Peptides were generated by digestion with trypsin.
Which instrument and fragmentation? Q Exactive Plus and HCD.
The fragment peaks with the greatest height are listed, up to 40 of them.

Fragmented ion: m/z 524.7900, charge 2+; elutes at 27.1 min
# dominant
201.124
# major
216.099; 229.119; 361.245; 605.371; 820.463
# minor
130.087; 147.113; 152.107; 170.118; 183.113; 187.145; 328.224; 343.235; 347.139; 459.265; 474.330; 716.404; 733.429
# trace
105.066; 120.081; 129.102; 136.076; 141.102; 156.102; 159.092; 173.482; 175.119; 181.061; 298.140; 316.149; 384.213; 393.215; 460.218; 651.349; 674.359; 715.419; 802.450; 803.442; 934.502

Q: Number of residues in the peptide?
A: It contains 8 residues.

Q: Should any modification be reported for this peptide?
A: Yes, the peptide has hydroxyisobutyrylation on K7.

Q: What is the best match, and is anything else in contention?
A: DLSQMLK(+86.04)K
Confidence in the match: good
Other contenders: n/a

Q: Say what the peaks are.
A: y1-H2O 129.10, y1-NH3 130.09, y1 147.11, a2 201.12, internal SQ 216.10, b2 229.12, b3-H2O 298.14, b3 316.15, internal LK(+86.04) 328.22, y2-H2O 343.24, internal SQM 347.14, y2 361.25, internal MLK(+86.04) 459.27, y3 474.33, y4 605.37, y5-NH3 716.40, y5 733.43, y6-H2O 802.45, y6-NH3 803.44, y6 820.46

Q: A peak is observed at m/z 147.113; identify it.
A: The peak at m/z 147.113 is the ion y1, which here means the last residue (K), charge 1+.

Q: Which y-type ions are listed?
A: y1, y2, y3, y4, y5 and y6.

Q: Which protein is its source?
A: Syntaxin-binding protein 1 (Stxbp1, O08599), residues 326 to 333.

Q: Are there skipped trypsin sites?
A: Zero missed sites.